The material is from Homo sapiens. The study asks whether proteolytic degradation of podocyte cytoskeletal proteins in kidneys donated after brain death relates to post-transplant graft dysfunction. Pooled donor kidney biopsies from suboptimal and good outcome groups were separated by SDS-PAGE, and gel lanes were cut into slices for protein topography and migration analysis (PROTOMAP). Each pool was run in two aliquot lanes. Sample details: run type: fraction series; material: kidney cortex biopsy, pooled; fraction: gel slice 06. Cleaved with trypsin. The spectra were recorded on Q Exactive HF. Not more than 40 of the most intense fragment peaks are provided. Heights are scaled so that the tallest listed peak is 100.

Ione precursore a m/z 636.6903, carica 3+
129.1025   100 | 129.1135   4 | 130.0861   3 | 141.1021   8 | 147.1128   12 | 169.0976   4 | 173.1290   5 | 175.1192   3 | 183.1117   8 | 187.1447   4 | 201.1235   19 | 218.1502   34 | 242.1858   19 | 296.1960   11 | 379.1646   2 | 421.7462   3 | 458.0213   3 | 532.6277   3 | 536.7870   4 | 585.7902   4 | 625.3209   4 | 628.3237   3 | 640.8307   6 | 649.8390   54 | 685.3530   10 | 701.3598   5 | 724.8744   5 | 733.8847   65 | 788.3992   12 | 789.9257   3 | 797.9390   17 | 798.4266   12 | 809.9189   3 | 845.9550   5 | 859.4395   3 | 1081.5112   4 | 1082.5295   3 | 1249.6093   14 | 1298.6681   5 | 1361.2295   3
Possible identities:
#1 VTIKPAPETEKRPQDAK, 0.99
Precursor error: +0.8 ppm | Matched intensity: 82% | Bond coverage: 9 of 16 | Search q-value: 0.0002 | Protein: Complement C3 (C3, P01024) | Taxon: Homo sapiens
Peaks accounted for: y1+ at 147.1128, y2+ at 218.1502, y7++ at 421.7462, y9++ at 536.7870, y11+ at 1298.6681, y11++ at 649.8390, y12++ at 685.3530, y13++ at 733.8847, y14++ at 797.9390, b2+ at 201.1235, b15++ at 845.9550, y1-H2O+ at 129.1025, y1-NH3+ at 130.0861, y11-H2O++ at 640.8307, y13-H2O++ at 724.8744, b2-H2O+ at 183.1117, b3-H2O+ at 296.1960, a2+ at 173.1290, internal PA-CO at 141.1021, internal PA at 169.0976, internal IK at 242.1858, R immonium at 129.1135